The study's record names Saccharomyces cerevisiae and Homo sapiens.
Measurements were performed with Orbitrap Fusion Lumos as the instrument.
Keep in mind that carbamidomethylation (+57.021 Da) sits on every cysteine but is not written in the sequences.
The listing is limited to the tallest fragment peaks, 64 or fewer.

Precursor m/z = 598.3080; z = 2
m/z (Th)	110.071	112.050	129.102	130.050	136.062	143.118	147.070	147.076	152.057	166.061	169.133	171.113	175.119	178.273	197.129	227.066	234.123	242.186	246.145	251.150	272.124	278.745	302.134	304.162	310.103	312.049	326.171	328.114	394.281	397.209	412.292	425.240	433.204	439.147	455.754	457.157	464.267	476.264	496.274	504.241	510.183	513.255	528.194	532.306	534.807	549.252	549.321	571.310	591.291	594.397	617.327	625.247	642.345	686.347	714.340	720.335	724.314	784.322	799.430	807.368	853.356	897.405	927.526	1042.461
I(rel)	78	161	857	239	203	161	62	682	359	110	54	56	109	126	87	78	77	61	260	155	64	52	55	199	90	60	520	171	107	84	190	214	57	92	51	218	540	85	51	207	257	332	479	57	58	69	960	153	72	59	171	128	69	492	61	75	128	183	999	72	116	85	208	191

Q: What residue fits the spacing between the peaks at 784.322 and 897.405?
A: Gap 113.083: leucine or isoleucine (L/I), residue mass 113.084.

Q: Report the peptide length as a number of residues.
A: 10 amino acid residues.

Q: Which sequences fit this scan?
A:
1. GIKLS[Phospho]IAEER 99%

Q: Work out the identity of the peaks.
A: y7-H3PO4 (799.430), precursor-H3PO4++ (549.321), y8-H3PO4++ (464.267), y6-H3PO4 (686.347), y8++ (513.255), y8-H3PO4 (927.526), y4 (504.241), y2 (304.162), b4 (412.292), y6 (784.322), y5 (617.327), a2 (143.118), y1 (175.119), b4-H2O (394.281), y7 (897.405), IK internal (242.186), b6-H3PO4 (594.397), y3 (433.204), b2 (171.113)

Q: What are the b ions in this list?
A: b2 and b4.

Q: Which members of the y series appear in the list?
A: y1, y2, y3, y4, y5, y6, y7 and y8.